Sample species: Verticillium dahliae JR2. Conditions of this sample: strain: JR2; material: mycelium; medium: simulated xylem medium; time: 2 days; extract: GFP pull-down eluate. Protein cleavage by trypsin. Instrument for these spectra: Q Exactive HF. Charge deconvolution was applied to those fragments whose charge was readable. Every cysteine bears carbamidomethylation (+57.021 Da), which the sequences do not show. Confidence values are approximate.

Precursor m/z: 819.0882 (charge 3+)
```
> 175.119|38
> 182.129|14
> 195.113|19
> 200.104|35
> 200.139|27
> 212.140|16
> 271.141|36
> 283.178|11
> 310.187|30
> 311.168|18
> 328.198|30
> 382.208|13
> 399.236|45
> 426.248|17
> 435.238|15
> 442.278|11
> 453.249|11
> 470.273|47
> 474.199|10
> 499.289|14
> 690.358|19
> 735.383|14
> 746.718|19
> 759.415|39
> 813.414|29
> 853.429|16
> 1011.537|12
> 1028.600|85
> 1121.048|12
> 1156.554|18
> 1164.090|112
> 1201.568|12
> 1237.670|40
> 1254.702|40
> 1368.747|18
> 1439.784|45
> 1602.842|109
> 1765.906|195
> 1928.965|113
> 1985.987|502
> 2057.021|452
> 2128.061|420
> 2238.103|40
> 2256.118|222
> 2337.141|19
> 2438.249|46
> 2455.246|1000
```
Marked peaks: 175.119 y1 +R | 435.238 y3 +PY | 759.415 y6 +PNL | 1028.600 y8 +LR | 1254.702 y10 +PE | 1368.747 y11 +N | 1439.784 y12 +A | 1602.842 y13 +Y | 1765.906 y14 +Y | 1928.965 y15 +Y | 1985.987 y16 +G | 2057.021 y17 +A | 2128.061 y18 +A | 2256.118 y19 +Q | 1164.090 y20^2 +A | 200.139 b2 +KA | 328.198 b3 +Q | 399.236 b4 +A | 470.273 b5 +A | 690.358 b7 +GY | 853.429 b8 +Y | 1201.568 b11 +YAN | 1237.670 y10-17 | 2238.103 y19-18 | 182.129 b2-18 | 310.187 b3-18 | 311.168 b3-17 | 382.208 b4-17 | 453.249 b5-17 | 442.278 a5 | 813.414 p-17^3 | 2455.246 p | 200.104 int. AQ | 271.141 int. AQA
Likeliest peptide: KAQAAGYYYANPELRPNLPYR [99%]
Mods: none
Molecular formula: C113H167N31O31
Precursor mass error: -0.7 ppm
Backbone bonds with an ion: 15 of 20
Residues whose order the peaks leave open: P12-E13, L14-R15, P16-L18, P19-Y20